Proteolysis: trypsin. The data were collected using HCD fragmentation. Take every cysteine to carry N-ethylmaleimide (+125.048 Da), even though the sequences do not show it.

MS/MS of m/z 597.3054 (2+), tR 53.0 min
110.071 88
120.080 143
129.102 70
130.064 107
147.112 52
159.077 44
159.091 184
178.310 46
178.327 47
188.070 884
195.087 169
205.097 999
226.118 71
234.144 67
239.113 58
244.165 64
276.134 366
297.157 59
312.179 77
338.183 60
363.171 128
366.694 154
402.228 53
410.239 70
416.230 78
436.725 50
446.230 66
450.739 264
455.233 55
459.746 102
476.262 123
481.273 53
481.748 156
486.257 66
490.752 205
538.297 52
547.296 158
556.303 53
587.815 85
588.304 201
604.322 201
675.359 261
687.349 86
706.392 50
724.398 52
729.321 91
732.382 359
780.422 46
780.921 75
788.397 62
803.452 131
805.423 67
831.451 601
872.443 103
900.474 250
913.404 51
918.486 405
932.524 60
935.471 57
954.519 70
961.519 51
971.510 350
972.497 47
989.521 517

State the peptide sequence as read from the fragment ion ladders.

Precursor (2+) at m/z 597.3054: neutral mass 1192.596 Da.

The b ladder begins at 1.007 (a proton) and is read from the N-terminus:
b2 195.087: +194.080 = a gap that fits G + H (order open)
b4 363.171: +168.084 = a gap that fits A + P (order open)
b5 476.262: +113.091 = L/I
b6 604.322: +128.060 = Q
b7 675.359: +71.037 = A
b8 732.382: +57.023 = G
b9 831.451: +99.069 = V
b10 918.486: +87.035 = S
b11 989.521: +71.035 = A
Delta mass, final b ion to full peptide (MH+ minus water): 186.07 = W

These steps get as far as [gap 194.080][gap 168.084]LQAGVSAW, leaving the gaps open. Any L could be I.

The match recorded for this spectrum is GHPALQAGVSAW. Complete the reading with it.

- GH: calculated 194.080, observed 194.080
- PA: calculated 168.090, observed 168.084
Calculated mass 1192.599 Da; observed 1192.596 Da.

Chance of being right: 99%
Ions assigned:
  110.071 immonium H
  159.077 int SA
  159.091 immonium W
  195.087 b2
  205.097 y1
  276.134 y2
  338.183 b7++
  363.171 b4
  366.694 b8++
  410.239 int PALQ
  416.230 b9++
  450.739 b10-H2O++
  459.746 b10++
  476.262 b5
  486.257 b11-H2O++
  538.297 int PALQAG
  588.304 p-H2O++
  604.322 b6
  675.359 b7
  732.382 b8
  803.452 a9
  831.451 b9
  900.474 b10-H2O
  918.486 b10
  961.519 a11
  971.510 b11-H2O
  972.497 b11-NH3
  989.521 b11